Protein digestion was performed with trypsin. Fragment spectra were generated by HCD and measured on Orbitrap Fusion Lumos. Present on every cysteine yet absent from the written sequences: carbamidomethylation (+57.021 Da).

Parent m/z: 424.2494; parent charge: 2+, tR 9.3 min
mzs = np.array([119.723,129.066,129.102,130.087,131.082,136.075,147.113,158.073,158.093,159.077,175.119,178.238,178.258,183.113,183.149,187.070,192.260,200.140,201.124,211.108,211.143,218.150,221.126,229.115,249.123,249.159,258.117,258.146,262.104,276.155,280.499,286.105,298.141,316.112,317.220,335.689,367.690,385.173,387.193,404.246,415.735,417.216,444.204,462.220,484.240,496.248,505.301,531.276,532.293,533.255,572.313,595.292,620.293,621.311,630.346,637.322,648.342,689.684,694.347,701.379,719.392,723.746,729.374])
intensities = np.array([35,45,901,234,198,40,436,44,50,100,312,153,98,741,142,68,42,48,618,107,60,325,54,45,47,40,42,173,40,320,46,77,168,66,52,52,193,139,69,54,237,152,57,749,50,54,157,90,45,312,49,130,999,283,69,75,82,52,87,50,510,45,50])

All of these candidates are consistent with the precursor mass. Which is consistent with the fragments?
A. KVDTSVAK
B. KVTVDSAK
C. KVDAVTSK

A, i.e. KVDTSVAK.

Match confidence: 0.99
Peak annotations:
  147.11 y(1)
  218.15 y(2)
  317.22 y(3)
  404.25 y(4)
  505.30 y(5)
  719.39 y(7)
  531.28 b(5)
  630.35 b(6)
  701.38 b(7)
  129.10 y(1)-H2O
  130.09 y(1)-NH3
  200.14 y(2)-H2O
  201.12 y(2)-NH3
  211.14 b(2)-NH3
  415.74 p-NH3²⁺
  258.15 internal-SVA